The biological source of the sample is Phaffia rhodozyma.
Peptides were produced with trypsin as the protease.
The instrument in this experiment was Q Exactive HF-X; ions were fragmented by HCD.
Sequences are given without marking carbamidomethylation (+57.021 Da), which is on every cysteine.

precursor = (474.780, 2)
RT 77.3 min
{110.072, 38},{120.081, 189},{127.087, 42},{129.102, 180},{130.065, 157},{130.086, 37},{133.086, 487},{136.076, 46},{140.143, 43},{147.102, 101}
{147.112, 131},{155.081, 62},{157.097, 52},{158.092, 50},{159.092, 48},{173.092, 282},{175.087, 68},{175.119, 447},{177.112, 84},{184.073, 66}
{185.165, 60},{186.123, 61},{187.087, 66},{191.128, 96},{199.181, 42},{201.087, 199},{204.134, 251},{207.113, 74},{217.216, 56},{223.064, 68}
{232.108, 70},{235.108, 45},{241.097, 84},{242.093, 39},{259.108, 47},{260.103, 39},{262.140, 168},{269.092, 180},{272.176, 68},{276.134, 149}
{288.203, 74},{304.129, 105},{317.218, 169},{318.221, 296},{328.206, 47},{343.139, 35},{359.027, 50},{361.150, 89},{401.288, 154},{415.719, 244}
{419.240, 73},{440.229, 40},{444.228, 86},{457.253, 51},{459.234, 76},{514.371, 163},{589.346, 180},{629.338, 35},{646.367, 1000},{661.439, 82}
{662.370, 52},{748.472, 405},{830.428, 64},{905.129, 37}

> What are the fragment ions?
imm F	120.081
y_1-NH3	158.092
a_2	173.092
y_1	175.119
b_2	201.087
y_2	288.203
y_3	401.288
y_4	514.371
y_5	661.439
y_6	748.472

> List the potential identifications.
AESFIILR - very high, 99%

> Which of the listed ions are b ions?
b2.

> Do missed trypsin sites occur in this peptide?
No.